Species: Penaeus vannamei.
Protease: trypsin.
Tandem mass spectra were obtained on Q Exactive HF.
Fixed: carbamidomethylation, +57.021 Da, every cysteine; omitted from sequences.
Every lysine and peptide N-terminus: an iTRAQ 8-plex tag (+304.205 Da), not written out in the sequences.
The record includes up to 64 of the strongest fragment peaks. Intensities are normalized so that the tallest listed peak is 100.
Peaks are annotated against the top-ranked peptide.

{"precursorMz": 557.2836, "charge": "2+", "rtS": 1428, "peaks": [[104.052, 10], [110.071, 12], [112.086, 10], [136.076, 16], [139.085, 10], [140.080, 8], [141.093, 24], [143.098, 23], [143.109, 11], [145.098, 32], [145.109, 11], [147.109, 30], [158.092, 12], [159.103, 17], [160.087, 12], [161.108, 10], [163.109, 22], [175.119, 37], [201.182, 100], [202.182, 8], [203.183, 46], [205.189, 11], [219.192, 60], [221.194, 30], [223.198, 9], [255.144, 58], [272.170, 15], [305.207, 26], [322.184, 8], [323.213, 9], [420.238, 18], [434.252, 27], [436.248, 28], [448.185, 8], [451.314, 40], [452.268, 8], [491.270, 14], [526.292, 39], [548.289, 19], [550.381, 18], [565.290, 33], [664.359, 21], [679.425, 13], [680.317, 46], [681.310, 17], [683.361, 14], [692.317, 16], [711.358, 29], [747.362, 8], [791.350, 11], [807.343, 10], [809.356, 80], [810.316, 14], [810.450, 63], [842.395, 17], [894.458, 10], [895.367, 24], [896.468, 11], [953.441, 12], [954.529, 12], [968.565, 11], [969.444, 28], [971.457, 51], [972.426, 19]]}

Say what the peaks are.
* 175.12 = y1 +R
* 272.17 = y2 +P
* 680.32 = y6
* 434.25 = b1 +E
* 491.27 = b2 +G
* 548.29 = b3 +G
* 711.36 = b4 +Y
* 842.40 = b5 +M
* 158.09 = y1-NH3
* 255.14 = y2-NH3
* 683.36 = a4
* 104.05 = M immonium
* 112.09 = R-NH3 immonium
* 136.08 = Y immonium

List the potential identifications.
EGGYMPR (prob. 99%)

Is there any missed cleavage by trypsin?
No missed cleavages.

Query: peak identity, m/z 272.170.
The m/z 272.170 peak is y2, meaning the last 2 residues (PR), charge 1+.